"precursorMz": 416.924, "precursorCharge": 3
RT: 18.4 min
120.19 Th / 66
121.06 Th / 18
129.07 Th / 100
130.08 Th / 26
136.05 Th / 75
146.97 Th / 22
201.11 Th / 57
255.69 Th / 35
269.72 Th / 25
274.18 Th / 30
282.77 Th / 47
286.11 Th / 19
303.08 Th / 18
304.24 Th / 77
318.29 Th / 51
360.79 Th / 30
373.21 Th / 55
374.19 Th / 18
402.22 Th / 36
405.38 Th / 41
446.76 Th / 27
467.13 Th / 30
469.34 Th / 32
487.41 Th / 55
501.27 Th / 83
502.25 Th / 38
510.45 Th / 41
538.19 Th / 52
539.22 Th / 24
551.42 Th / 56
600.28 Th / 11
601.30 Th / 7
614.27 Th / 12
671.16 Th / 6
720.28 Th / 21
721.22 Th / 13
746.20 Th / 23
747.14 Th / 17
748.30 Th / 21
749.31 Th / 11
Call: FYRAPIVVRK (prob. 99%)
Mods: none
Calculated mass: 1247.7503 Da
Share of listed intensity explained: 52%
Protein: TRPM8 channel-associated factor homolog (LOC108711268, A0A1L8GZZ1)
Species: Xenopus laevis
Observed mass: 1247.750 Da
Fragment ions: 129.07 (y1-18) | 501.27 (y4) | 136.05 (imm. Y) | 120.19 (imm. F) | 551.42 (y9(2+)) | 538.19 (b4) | 318.29 (b5(2+)) | 502.25 (y4 13C) | 402.22 (y3) | 467.13 (b3) | 269.72 (b4(2+)) | 539.22 (b4 13C) | 146.97 (y1) | 748.30 (b6) | 286.11 (y2-17) | 303.08 (y2) | 614.27 (y5) | 749.31 (b6 13C)

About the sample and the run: Sample from Xenopus laevis. Conditions of this sample: material: egg extract; extract: biotinylated H3.3 N-terminal tail peptide pull-down, streptavidin beads. Enzyme used for proteolysis: trypsin. Fragmentation: HCD; instrument: Orbitrap Fusion. Fragment tolerance: 0.5 m/z.